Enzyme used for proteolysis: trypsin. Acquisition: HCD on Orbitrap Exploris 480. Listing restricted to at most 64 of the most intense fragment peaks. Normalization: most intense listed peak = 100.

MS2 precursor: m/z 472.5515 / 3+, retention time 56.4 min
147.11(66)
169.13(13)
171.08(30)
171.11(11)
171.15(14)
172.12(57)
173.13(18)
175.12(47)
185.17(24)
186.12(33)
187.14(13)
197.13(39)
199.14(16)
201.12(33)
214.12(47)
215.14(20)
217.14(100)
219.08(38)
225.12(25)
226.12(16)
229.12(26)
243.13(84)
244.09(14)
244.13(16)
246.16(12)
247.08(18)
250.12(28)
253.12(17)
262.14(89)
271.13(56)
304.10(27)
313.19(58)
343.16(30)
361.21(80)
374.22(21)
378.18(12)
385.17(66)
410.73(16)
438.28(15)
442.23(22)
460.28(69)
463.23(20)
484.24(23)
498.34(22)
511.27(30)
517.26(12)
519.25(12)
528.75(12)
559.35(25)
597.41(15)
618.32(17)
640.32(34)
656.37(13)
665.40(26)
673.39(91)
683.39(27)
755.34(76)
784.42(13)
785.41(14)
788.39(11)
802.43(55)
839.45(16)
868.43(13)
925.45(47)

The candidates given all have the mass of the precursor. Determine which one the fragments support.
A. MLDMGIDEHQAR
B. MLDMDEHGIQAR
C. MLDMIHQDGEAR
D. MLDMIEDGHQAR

MLDMGIDEHQAR, choice A. Counting the matched b and y ions gives 11 for A, 6 for B, 5 for C and 7 for D.

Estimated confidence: confident, 99%
Explained peaks:
175.12  y1
217.14  a2
246.16  y2
304.10  internal DMG
374.22  y3
378.18  y6^2
463.23  y8^2
511.27  y4
528.75  y9^2
640.32  y5
755.34  y6
868.43  y7
925.45  y8